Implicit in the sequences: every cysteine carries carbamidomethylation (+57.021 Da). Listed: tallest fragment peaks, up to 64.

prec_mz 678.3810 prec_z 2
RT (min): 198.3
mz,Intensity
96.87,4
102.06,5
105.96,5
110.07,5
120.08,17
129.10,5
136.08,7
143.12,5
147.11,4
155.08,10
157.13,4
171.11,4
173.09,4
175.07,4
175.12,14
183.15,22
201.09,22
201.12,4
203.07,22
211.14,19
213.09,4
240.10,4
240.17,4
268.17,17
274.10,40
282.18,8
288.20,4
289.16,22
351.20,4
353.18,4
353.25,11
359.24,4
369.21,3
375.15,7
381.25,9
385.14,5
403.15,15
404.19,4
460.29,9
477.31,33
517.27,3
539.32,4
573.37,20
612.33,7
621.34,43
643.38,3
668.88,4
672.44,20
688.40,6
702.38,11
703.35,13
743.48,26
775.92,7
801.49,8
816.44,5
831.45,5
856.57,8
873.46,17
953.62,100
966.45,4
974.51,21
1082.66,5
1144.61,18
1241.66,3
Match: SDAEPLAVLTALR
Confidence: 99%
Modified residues: none; Chemical formula: C59H102N16O20; Calculated mass: 1354.7456 Da; Intensity explained: 59%; Backbone bonds with an ion: 11 of 12; Precursor neutral mass: 1354.747 Da
Peak labels:
953.62 → y9
274.10 → b3
477.31 → y9++
743.48 → y7
201.09 → AE internal
183.15 → PL-CO internal
203.07 → b2
672.44 → y6
573.37 → y5
211.14 → PL internal
403.15 → b4
175.12 → y1
155.08 → TA-H2O internal
460.29 → y4
381.25 → PLAV internal
856.57 → y8
282.18 → PLA internal
375.15 → a4
1082.66 → y10
385.14 → b4-H2O
143.12 → AV-CO internal
102.06 → imm E
175.07 → a2
288.20 → y2
173.09 → TA internal
359.24 → y3
171.11 → AV internal

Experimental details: Conditions of this sample: organism: Synechococcus; treatment: cyanophage infection. Cleaved with trypsin. Fragmentation: HCD; instrument: Q Exactive.